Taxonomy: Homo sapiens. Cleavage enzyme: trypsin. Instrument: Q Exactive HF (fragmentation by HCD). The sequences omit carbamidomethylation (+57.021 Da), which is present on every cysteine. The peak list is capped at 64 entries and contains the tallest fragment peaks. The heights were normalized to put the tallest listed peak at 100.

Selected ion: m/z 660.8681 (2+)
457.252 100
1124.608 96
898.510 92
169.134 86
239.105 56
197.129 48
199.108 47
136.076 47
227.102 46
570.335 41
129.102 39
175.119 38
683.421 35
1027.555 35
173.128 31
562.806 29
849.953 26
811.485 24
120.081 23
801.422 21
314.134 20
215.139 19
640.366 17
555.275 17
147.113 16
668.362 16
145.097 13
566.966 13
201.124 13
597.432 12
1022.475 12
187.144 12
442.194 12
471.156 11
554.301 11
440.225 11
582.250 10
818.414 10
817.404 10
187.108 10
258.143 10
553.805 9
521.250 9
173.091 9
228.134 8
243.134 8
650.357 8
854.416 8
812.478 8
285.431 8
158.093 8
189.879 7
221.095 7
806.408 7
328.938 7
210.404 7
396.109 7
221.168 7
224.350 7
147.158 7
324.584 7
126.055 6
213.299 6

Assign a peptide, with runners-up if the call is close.
* PVPESQLLPGQR, probability 0.99

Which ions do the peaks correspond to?
158.093 is y1-NH3; 169.134 is a2; 175.119 is y1; 197.129 is b2; 199.108 is internal PE-CO; 227.102 is internal PE; 314.134 is internal PES; 440.225 is y4-NH3; 442.194 is internal PESQ; 457.252 is y4; 553.805 is y10-H2O 2+; 555.275 is internal PESQL; 562.806 is y10 2+; 570.335 is y5; 668.362 is internal PESQLL; 683.421 is y6; 811.485 is y7; 898.510 is y8; 1027.555 is y9; 1124.608 is y10

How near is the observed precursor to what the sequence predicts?
Computed m/z 660.8672, giving +1.4 ppm error.

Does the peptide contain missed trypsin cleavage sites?
The peptide contains none.

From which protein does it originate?
Tyrosine-protein kinase Lyn (LYN, P07948), residues 44 to 55.